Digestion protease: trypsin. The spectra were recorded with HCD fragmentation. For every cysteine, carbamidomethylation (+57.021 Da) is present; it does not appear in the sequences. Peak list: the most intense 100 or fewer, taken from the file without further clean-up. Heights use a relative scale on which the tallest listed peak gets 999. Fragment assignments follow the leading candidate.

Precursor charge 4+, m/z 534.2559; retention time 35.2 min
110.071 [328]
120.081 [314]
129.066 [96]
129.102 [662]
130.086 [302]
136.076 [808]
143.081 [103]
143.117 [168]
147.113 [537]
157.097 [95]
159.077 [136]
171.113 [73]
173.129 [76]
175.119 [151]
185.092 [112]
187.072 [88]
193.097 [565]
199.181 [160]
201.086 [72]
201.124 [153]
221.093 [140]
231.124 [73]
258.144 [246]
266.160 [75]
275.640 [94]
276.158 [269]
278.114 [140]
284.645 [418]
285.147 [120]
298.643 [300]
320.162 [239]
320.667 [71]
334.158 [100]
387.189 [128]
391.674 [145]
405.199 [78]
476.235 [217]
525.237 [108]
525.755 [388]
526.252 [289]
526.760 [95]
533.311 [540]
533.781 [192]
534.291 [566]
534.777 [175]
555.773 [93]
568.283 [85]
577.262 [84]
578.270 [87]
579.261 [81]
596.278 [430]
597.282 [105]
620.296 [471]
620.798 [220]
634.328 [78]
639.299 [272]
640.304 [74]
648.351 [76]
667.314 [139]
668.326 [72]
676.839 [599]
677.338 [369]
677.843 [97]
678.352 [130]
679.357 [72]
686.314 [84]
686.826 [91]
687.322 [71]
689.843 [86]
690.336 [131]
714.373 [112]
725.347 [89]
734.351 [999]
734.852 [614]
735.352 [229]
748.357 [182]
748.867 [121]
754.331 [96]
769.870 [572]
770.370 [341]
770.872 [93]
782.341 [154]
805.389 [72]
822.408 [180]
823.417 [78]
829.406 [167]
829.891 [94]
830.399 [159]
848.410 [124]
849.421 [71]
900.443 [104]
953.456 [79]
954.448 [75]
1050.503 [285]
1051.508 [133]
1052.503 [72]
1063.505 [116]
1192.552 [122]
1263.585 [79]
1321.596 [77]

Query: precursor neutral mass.
With 1.00728 as the proton mass, (m/z − 1.00728) × 4 = 2132.994 Da.

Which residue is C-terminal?
Lysine, written K.

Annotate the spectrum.
147.113	y1
276.158	y2
405.199	y3
476.235	y4
639.299	y5
754.331	y6
954.448	y8
555.773	y9(2+)
620.296	y10(2+)
676.839	y11(2+)
734.351	y12(2+)
769.870	y13(2+)
805.389	y14(2+)
266.160	b2
525.237	b5
596.278	b6
298.643	b6(2+)
667.314	b7
334.158	b7(2+)
782.341	b8
391.674	b8(2+)
748.357	b14(2+)
829.891	b15(2+)
129.102	y1-H2O
130.086	y1-NH3
258.144	y2-H2O
387.189	y3-H2O
725.347	y12-H2O(2+)
578.270	b6-H2O
568.283	a6
129.066	GA internal
143.081	AA internal
159.077	AD-CO internal
173.129	VT-CO internal
187.072	AD internal
201.086	AE internal
201.124	VT internal
110.071	H immonium
136.076	Y immonium
597.282	b6 M+1
620.798	y10(2+) M+1
640.304	y5 M+1
677.338	y11(2+) M+1
677.843	y11(2+) M+2
734.852	y12(2+) M+1
735.352	y12(2+) M+2
770.370	y13(2+) M+1
770.872	y13(2+) M+2
830.399	b15(2+) M+1

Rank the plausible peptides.
KHDSGAADLERVTDYAEEK (confidence 0.99)